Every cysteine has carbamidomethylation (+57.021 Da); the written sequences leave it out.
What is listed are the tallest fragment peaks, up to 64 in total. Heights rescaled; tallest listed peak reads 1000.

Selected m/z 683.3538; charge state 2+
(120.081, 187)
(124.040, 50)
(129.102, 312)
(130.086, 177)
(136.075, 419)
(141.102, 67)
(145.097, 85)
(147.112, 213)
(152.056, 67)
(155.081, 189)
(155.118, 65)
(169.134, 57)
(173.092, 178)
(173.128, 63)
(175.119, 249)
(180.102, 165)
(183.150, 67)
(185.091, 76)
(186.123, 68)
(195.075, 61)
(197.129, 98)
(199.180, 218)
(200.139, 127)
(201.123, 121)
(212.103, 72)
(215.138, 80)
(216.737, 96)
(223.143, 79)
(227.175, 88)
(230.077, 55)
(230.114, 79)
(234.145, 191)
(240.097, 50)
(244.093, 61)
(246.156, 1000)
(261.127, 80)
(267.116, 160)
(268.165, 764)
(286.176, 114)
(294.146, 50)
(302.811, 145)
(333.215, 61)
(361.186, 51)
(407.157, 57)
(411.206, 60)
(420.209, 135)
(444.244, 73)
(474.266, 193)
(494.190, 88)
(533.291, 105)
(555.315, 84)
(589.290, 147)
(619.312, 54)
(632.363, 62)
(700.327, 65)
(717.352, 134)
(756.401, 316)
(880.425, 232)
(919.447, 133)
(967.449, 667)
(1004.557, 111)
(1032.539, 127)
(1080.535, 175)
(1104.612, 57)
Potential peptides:
* ATLISYQDIDAR, near certain
Mods: none
Molecular formula: C59H96N16O21
Share of listed intensity explained: 54%
Bond coverage: 9 of 11
From protein: Aminodeoxychorismate synthase component 1 (pabB, B4EYB9)
Taxon: Proteus mirabilis
Neutral mass: 1364.693 Da
Order not fixed by the main ion series: A1-T2, S5-Y6
Annotation:
(120.081, 187) ?
(124.040, 50) ?
(129.102, 312) ?
(130.086, 177) ?
(136.075, 419) imm Y
(141.102, 67) ?
(145.097, 85) a2
(147.112, 213) ?
(152.056, 67) ?
(155.081, 189) b2-H2O
(155.118, 65) ?
(169.134, 57) ?
(173.092, 178) b2
(173.128, 63) int(IS-CO)
(175.119, 249) y1
(180.102, 165) ?
(183.150, 67) ?
(185.091, 76) ?
(186.123, 68) ?
(195.075, 61) ?
(197.129, 98) int(TL-H2O)
(199.180, 218) int(LI-CO)
(200.139, 127) ?
(201.123, 121) int(IS)
(212.103, 72) ?
(215.138, 80) int(TL)
(216.737, 96) ?
(223.143, 79) ?
(227.175, 88) int(LI)
(230.077, 55) ?
(230.114, 79) ?
(234.145, 191) ?
(240.097, 50) ?
(244.093, 61) int(QD)
(246.156, 1000) y2
(261.127, 80) ?
(267.116, 160) ?
(268.165, 764) b3-H2O
(286.176, 114) b3
(294.146, 50) ?
(302.811, 145) ?
(333.215, 61) ?
(361.186, 51) y3
(407.157, 57) int(YQD)
(411.206, 60) ?
(420.209, 135) ?
(444.244, 73) ?
(474.266, 193) y4
(494.190, 88) int(SYQD)
(533.291, 105) ?
(555.315, 84) ?
(589.290, 147) y5
(619.312, 54) ?
(632.363, 62) ?
(700.327, 65) y6-NH3
(717.352, 134) y6
(756.401, 316) ?
(880.425, 232) ?
(919.447, 133) ?
(967.449, 667) y8
(1004.557, 111) ?
(1032.539, 127) ?
(1080.535, 175) y9
(1104.612, 57) ?

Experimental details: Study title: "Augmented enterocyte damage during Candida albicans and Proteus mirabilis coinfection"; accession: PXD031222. The study covers Candida albicans and Proteus mirabilis HI4320. Experimental condition: strain: HI4320; medium: KBM cell culture medium; treatment: none (unconditioned medium); time: 5 h. Protein digestion was performed with trypsin. The mass spectrometer was Q Exactive HF.